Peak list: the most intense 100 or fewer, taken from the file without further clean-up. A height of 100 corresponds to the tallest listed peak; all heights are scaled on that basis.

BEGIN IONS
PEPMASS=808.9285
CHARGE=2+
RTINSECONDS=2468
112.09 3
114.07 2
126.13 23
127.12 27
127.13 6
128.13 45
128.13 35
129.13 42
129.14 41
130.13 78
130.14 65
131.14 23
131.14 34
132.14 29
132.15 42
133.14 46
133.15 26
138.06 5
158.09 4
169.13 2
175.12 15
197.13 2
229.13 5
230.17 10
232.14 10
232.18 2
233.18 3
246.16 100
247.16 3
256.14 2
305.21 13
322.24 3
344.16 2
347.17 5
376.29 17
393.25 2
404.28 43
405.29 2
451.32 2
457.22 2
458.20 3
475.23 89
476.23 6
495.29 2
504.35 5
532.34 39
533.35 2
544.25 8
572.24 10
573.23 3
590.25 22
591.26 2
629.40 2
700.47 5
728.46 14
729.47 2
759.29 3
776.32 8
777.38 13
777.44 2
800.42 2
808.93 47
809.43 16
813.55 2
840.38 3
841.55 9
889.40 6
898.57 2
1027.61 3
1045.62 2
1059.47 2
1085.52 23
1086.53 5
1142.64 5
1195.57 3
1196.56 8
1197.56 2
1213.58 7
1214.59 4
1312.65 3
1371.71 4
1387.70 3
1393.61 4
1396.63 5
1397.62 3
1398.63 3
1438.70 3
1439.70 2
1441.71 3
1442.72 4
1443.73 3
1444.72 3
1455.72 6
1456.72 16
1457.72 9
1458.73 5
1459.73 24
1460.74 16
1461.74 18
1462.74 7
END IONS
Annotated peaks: y_1 +R (175.12) | y_2 +A (246.16) | y_5 +GGD (475.23) | y_6 +N[+0.9840] (590.25) | y_8 +GE (776.32) | y_9 +I (889.40) | y_11 +PV (1085.52) | y_12 +Q (1213.58) | b_1 +[+304.2071]-V (404.28) | b_2 +Q (532.34) | b_3 +P (629.40) | b_4 +V (728.46) | b_5 +I (841.55) | b_6 +G (898.57) | b_7 +E (1027.61) | b_8 +N[+0.9840] (1142.64) | b_11 +GGD (1371.71) | y_1-NH3 (158.09) | y_2-NH3 (229.13) | y_3-NH3 (344.16) | y_5-H2O (457.22) | y_5-NH3 (458.20) | y_6-H2O (572.24) | y_6-NH3 (573.23) | y_8-NH3 (759.29) | y_12-H2O (1195.57) | y_12-NH3 (1196.56) | a_1 (376.29) | a_2 (504.35) | a_4 (700.47) | a_5 (813.55) | precursor-NH3²⁺ (800.42) | precursor²⁺ (808.93) | PV-CO internal (169.13) | PV internal (197.13) | imm(R-NH3) (112.09) | whole tag (305.21) | reporter ion (126.13) | reporter ion (127.12) | reporter ion (127.13) | reporter ion (128.13) | reporter ion (128.13) | reporter ion (129.13) | reporter ion (129.14) | reporter ion (130.13) | reporter ion (130.14) | reporter ion (131.14) | reporter ion (131.14) | reporter ion (132.14) | reporter ion (132.15) | reporter ion (133.14) | reporter ion (133.15) | y_2+i (247.16) | b_1+i (405.29) | y_5+i (476.23) | b_2+i (533.35) | y_6+i (591.26) | b_4+i (729.47) | precursor²⁺+i (809.43) | y_11+i (1086.53) | y_12-NH3+i (1197.56) | y_12+i (1214.59)
Peptide matches:
1. [+304.2071]-VQPVIGEN[+0.9840]GGDAR	90%
Formula: C62[13C]7H114N18[15N]2O24
Precursor error: -4.1 ppm
Matched intensity: 84%
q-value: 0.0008
Protein match: Oxysterol-binding protein 1 (OSBP, P22059)
Taxon: Homo sapiens
Measured neutral mass: 1615.842 Da
Order not fixed by the main ion series: G9-D11

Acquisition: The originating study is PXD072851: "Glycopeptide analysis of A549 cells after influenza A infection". The sample: organism: Homo sapiens; influenza A virus; strain: A549; material: cells; fraction: F13. Proteins were subjected to digestion with trypsin. MS/MS fragmentation: HCD.